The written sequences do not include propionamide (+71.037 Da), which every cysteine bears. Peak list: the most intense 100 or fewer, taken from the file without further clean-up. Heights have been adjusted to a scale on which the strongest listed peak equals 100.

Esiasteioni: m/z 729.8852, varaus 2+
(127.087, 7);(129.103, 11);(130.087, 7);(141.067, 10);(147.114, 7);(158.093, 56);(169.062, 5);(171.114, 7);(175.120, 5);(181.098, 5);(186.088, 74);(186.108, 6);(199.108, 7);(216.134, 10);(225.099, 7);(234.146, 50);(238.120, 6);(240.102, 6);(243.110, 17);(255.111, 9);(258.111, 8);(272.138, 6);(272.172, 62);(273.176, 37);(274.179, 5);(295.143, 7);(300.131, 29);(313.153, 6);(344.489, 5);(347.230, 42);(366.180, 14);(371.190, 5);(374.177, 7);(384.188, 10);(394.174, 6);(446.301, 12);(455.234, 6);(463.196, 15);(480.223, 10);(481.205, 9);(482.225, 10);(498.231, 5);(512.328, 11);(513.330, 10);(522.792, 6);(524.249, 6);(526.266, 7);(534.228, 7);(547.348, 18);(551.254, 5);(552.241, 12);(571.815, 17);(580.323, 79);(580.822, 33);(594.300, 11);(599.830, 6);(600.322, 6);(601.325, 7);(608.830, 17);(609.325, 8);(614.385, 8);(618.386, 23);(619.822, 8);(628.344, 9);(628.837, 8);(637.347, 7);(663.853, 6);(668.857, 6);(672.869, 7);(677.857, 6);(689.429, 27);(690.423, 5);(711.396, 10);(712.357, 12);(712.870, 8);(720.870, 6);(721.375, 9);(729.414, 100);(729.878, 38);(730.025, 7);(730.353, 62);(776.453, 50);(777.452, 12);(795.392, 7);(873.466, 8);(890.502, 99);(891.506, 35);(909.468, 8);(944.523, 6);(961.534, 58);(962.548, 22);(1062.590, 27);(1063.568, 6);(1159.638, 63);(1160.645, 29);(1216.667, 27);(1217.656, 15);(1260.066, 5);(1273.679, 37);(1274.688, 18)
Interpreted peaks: 147.11 = y1 | 234.15 = y2 | 347.23 = y3 | 446.30 = y4 | 547.35 = y5 | 618.39 = y6 | 689.43 = y7 | 776.45 = y8 | 890.50 = y9 | 961.53 = y10 | 1062.59 = y11 | 1159.64 = y12 | 580.32 = y12²⁺ | 1216.67 = y13 | 608.83 = y13²⁺ | 1273.68 = y14 | 637.35 = y14²⁺ | 672.87 = y15²⁺ | 186.09 = b2 | 243.11 = b3 | 300.13 = b4 | 498.23 = b6 | 129.10 = y1-H2O | 130.09 = y1-NH3 | 216.13 = y2-H2O | 873.47 = y9-NH3 | 944.52 = y10-NH3 | 522.79 = y11-H2O²⁺ | 571.82 = y12-NH3²⁺ | 599.83 = y13-H2O²⁺ | 600.32 = y13-NH3²⁺ | 628.34 = y14-H2O²⁺ | 628.84 = y14-NH3²⁺ | 663.85 = y15-H2O²⁺ | 169.06 = b2-NH3 | 225.10 = b3-H2O | 480.22 = b6-H2O | 481.21 = b6-NH3 | 551.25 = b7-H2O | 552.24 = b7-NH3 | 158.09 = a2 | 272.14 = a4 | 720.87 = parent-H2O²⁺ | 721.38 = parent-NH3²⁺ | 171.11 = PT-CO internal | 181.10 = PT-H2O internal | 199.11 = PT internal | 313.15 = GGPT internal | 384.19 = PTAN internal | 580.82 = y12²⁺+i | 777.45 = y8+i | 891.51 = y9+i | 1160.65 = y12+i | 1274.69 = y14+i
Candidates: {"NAGGPTANSAATVISK": "99%"}
PTMs: none
Chemical formula: C60H103N19O23
Calculated monoisotopic mass: 1457.7474 Da
Precursor error: +5.8 ppm
Intensity explained: 65%
Cleavages seen: 15 of 15
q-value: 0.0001
Protein: DNA helicase HerA, contains HAS-barrel and ATPase domains (SAMN02745219_03189, A0A1M6LMF1)
Location: 181-196

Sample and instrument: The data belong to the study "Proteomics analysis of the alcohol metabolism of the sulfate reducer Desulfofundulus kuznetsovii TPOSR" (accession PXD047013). The sample material stems from Desulfofundulus sp. TPOSR. Sample details: strain: TPOSR (DSM 110707); genome: GCF_011393055.1; material: cells; treatment: lactate (20 mM) as electron donor; time: mid-exponential phase. Protease used: trypsin. Instrument: Orbitrap Exploris 480; fragmentation: HCD.